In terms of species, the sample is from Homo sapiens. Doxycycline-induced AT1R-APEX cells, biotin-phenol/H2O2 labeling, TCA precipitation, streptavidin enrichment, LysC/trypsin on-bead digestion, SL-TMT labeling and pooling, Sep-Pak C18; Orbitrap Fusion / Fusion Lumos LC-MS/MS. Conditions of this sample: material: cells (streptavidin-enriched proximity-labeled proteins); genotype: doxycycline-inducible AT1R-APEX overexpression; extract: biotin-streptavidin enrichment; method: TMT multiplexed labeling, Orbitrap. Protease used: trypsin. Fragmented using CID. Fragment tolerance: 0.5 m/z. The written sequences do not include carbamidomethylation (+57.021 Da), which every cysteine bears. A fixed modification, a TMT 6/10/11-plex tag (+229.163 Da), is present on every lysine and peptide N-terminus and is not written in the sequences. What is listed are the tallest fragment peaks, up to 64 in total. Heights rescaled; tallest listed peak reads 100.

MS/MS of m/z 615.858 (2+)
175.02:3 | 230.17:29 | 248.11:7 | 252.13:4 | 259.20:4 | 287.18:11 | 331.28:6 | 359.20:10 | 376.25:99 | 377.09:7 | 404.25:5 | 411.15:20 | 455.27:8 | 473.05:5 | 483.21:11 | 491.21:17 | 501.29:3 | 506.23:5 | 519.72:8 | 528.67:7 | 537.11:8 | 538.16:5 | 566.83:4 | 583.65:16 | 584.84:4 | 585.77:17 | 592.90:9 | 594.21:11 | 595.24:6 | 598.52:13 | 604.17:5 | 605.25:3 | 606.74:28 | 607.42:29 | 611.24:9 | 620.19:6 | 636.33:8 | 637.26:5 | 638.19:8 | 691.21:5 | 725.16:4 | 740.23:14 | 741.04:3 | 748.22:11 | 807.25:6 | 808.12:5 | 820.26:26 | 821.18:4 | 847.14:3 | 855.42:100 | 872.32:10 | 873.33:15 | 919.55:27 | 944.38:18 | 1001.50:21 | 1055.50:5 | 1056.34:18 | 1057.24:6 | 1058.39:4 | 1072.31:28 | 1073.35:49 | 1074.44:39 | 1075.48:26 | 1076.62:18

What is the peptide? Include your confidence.
1. GPVQEDK, 99%

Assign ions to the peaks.
855.42  b6
376.25  y1
606.74  p-H2O++
944.38  y6
491.21  y2
740.23  b5
287.18  b1
748.22  y4
483.21  b3
594.21  b4-NH3
359.20  y1-NH3
611.24  b4
455.27  a3
377.09  y1 13C
620.19  y3
259.20  a1
741.04  b5 13C

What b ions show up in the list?
b1, b3, b4, b5 and b6.

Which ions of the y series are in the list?
y1, y2, y3, y4 and y6.

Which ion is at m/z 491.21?
The annotation at m/z 491.21 is y2, which stands for the last 2 residues (DK), charge 1+.

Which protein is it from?
Raftlin (RFTN1, Q14699), residues 510 to 516.